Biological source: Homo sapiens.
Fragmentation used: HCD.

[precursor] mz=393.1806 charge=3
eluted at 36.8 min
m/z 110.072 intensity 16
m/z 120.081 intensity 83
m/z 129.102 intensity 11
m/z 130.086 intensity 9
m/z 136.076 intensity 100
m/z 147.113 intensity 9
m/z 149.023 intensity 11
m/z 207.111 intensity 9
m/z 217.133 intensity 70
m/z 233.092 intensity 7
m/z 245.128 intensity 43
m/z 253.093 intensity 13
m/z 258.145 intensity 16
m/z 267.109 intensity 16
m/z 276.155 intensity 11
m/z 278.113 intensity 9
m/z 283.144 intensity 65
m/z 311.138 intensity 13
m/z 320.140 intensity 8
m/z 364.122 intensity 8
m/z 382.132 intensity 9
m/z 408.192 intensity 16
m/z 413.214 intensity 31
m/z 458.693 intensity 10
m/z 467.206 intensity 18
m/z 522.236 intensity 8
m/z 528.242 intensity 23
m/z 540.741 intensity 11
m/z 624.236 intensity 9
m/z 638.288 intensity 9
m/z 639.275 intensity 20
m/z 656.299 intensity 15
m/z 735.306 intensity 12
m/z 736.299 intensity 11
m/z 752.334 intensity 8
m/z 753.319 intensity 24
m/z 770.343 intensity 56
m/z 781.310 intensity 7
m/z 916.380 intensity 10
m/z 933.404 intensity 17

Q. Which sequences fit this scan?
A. PFYNQDHEK [secure, 99%]

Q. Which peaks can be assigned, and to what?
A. 110.072 imm H, 120.081 imm F, 129.102 y1-H2O, 130.086 y1-NH3, 136.076 imm Y, 147.113 y1, 207.111 y3++, 217.133 a2, 245.128 b2, 253.093 int DH, 258.145 y2-H2O, 267.109 int HE, 276.155 y2, 278.113 int YN, 283.144 int FY-CO, 311.138 int FY, 320.140 y5-NH3++, 364.122 int DHE-H2O, 382.132 int DHE, 408.192 b3, 413.214 y3, 458.693 y7-NH3++, 467.206 y7++, 522.236 b4, 528.242 y4, 540.741 y8++, 638.288 y5-H2O, 639.275 y5-NH3, 656.299 y5, 752.334 y6-H2O, 753.319 y6-NH3, 770.343 y6, 916.380 y7-NH3, 933.404 y7

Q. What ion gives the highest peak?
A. m/z 136.076 is labelled imm Y, which refers to the immonium ion of tyrosine.